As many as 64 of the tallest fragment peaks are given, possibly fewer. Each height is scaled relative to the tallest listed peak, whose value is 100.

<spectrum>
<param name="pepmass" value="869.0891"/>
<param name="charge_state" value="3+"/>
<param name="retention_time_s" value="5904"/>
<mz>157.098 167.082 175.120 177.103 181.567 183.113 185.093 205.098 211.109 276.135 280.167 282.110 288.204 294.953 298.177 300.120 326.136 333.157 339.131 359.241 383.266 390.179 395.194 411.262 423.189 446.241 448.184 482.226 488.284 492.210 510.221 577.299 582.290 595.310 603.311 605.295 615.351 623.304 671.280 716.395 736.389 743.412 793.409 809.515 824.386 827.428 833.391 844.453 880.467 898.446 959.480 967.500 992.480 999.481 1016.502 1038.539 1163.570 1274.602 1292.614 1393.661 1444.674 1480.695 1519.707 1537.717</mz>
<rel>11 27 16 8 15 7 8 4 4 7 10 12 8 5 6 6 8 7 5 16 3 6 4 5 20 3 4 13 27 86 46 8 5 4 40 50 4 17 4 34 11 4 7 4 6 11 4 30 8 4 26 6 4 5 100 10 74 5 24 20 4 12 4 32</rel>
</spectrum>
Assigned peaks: 175.120 = y1 +R, 288.204 = y2 +L, 359.241 = y3 +A, 488.284 = y4 +E, 603.311 = y5 +D, 716.395 = y6 +L, 844.453 = y7 +Q, 959.480 = y8 +D, 1016.502 = y9 +G, 1163.570 = y10 +F, 582.290 = y10^2+, 1292.614 = y11 +E, 1393.661 = y12 +T, 1480.695 = y13 +S, 1537.717 = y14 +G, 833.391 = y15^2+ +Q, 211.109 = b2 +[Gln->pyro-Glu]-QV, 326.136 = b3 +D, 423.189 = b4 +P, 510.221 = b5 +S, 623.304 = b6 +L, 736.389 = b7 +L, 793.409 = b8 +G, 827.428 = y7-17, 999.481 = y9-17, 1274.602 = y11-18, 1519.707 = y14-18, 824.386 = y15-18^2+, 492.210 = b5-18, 605.295 = b6-18, 183.113 = a2, 395.194 = a4, 482.226 = a5, 595.310 = a6, 157.098 = int PS-28, 167.082 = int PS-18, 177.103 = int GF-28, 185.093 = int PS, 205.098 = int GF, 276.135 = int FQ, 280.167 = int PSL-18, 282.110 = int DPS-18, 298.177 = int PSL, 300.120 = int DPS, 333.157 = int GFQ, 390.179 = int GFQG, 411.262 = int PSLL, 446.241 = int LGFQ, 448.184 = int FGDQ, 615.351 = int PSLLGF
Call: [Gln->pyro-Glu]-QVDPSLLGFQGSTEFGDQLDEALR
Estimated confidence: 0.99
Mass error: +4.3 ppm
Matched intensity: 91%
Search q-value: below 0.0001
Organism: Saccharomyces cerevisiae

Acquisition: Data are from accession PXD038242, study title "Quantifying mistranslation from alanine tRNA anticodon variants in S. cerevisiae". Source organism: Saccharomyces cerevisiae. The sample: material: cells; medium: medium lacking leucine and uracil. Protease: trypsin. Instrument: Orbitrap Eclipse (fragmentation by HCD).